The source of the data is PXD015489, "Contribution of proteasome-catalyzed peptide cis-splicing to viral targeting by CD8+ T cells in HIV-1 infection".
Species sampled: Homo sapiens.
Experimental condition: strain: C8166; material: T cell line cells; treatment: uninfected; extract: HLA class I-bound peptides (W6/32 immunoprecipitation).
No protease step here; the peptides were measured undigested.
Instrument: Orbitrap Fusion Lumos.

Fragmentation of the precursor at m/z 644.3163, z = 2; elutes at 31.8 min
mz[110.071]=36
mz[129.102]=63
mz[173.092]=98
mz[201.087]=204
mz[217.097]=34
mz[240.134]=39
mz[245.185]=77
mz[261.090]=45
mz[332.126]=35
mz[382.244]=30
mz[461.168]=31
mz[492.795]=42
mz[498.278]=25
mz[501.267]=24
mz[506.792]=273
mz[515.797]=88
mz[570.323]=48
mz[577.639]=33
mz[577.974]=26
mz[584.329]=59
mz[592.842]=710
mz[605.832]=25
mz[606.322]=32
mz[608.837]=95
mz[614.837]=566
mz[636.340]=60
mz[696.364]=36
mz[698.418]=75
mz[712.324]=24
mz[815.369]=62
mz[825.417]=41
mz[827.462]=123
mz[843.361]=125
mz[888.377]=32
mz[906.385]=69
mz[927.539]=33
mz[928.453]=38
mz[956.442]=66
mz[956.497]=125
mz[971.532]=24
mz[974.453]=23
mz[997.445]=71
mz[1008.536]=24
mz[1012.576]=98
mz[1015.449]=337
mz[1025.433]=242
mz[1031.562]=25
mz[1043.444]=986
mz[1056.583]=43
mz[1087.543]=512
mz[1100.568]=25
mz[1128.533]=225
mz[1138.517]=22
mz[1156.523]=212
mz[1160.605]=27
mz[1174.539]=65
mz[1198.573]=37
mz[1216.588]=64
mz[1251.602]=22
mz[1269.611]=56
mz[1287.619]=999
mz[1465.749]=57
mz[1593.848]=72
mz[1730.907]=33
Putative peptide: AEMEEKTSHIL
Confidence: 0.99
Modified residues: none; Formula: C54H90N14O20S; Error: +0.3 ppm; Intensity explained: 58%; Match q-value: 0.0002; Protein: Golgin subfamily B member 1 (GOLGB1, Q14789)
Ion assignments:
* 110.071 = imm H
* 173.092 = a2
* 201.087 = b2
* 245.185 = y2
* 332.126 = b3
* 382.244 = y3
* 461.168 = b4
* 570.323 = y5
* 698.418 = y6
* 827.462 = y7
* 888.377 = b8-H2O
* 906.385 = b8
* 956.497 = y8
* 1015.449 = a9
* 1025.433 = b9-H2O
* 1043.444 = b9
* 1087.543 = y9
* 1128.533 = a10
* 1138.517 = b10-H2O
* 1156.523 = b10
* 1198.573 = y10-H2O
* 1216.588 = y10
* 1287.619 = parent